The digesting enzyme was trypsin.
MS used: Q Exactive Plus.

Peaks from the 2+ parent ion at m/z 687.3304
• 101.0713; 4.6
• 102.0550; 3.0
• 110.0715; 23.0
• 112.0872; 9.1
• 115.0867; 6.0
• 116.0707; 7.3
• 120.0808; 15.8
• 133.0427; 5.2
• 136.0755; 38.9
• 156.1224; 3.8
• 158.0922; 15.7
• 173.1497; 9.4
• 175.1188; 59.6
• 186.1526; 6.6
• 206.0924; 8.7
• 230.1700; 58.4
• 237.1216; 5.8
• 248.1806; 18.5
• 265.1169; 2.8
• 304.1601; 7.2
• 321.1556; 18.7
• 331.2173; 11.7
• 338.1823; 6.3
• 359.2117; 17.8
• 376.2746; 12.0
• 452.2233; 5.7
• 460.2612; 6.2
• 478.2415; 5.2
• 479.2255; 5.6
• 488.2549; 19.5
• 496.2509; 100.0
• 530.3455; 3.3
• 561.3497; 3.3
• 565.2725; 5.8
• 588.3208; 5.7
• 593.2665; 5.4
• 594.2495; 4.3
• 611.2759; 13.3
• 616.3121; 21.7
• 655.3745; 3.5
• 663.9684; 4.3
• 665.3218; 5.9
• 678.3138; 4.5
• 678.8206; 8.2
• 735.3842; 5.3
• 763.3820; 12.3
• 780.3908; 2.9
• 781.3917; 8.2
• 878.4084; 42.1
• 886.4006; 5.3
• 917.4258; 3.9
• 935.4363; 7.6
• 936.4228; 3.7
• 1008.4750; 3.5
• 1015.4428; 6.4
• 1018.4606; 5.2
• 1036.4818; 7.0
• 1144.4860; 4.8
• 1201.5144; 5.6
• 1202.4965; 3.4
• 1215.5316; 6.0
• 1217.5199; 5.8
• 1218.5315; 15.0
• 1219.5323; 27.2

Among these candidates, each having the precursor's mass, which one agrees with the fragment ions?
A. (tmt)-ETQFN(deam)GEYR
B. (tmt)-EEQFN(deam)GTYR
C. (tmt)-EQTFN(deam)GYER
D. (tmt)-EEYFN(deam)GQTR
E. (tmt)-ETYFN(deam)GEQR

Answer: B

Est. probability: 99%
Annotation:
101.0713  immonium Q
102.0550  immonium E
112.0872  immonium R-NH3
120.0808  immonium F
136.0755  immonium Y
158.0922  y1-NH3
175.1188  y1
230.1700  intact tag
237.1216  internal TY-CO
265.1169  internal TY
321.1556  y2-NH3
331.2173  a1
338.1823  y2
359.2117  b1
460.2612  a2
478.2415  y4-H2O
479.2255  y4-NH3
488.2549  b2
496.2509  y4
588.3208  a3
593.2665  y5-H2O
594.2495  y5-NH3
611.2759  y5
616.3121  b3
678.8206  parent-NH3 2+
735.3842  a4
763.3820  b4
878.4084  b5
886.4006  y7
917.4258  b6-H2O
935.4363  b6
1015.4428  y8
1018.4606  b7-H2O
1036.4818  b7